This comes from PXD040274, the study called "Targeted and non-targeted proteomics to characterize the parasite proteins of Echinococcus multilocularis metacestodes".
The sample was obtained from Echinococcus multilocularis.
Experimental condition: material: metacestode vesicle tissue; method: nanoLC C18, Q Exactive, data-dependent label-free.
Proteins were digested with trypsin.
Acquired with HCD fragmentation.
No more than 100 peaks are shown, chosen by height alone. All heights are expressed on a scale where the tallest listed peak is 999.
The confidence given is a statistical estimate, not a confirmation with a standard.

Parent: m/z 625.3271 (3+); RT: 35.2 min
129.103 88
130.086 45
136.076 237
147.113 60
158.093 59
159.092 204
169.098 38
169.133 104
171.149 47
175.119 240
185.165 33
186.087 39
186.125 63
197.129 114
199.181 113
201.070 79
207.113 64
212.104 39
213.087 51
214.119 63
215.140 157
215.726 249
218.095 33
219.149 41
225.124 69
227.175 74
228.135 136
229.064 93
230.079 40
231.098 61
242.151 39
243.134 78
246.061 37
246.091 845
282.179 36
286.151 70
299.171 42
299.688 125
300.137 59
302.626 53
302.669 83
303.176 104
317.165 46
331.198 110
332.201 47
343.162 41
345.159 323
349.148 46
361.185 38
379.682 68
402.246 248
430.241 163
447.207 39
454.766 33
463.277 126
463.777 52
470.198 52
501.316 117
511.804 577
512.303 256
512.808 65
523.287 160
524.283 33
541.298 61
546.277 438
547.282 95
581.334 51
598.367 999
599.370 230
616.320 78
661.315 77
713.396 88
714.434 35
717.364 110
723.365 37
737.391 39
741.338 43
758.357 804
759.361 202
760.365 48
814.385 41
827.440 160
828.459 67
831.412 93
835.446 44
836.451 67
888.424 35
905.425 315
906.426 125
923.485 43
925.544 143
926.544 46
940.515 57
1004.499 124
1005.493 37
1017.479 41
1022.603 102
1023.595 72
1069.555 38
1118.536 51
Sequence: ELINAYTELNDPVVQR
Estimated confidence: 0.99
Mods: none
Chemical formula: C82H132N22O28
Calculated mass: 1872.9581 Da
Precursor mass error: +0.7 ppm
Explained intensity: 28%
Cleavages seen: 11 of 15
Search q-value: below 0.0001
Protein match: Lysine--tRNA ligase (A0A068Y2T6)
Species: Echinococcus multilocularis
Stretches of unproven order: E1-L2, I3-A5, Y6-T7
Labelled peaks:
y1 175.119
y2 303.176
y3 402.246
y4 501.316
y5 598.367
y5++ 299.688
y6 713.396
y7 827.440
y8 940.515
y9 1069.555
b2 243.134
b5 541.298
y1-NH3 158.093
y2-NH3 286.151
b2-H2O 225.124
b5-H2O 523.287
a2 215.140
internal INA 299.171
internal LND 343.162
internal NAY 349.148
immonium Y 136.076
y5 M+1 599.370
Apparently also in the isolation window: FSWNTWPASR/2 at m/z 626.30, with y4 430.241, y5 616.320, y6 717.364, y7 831.412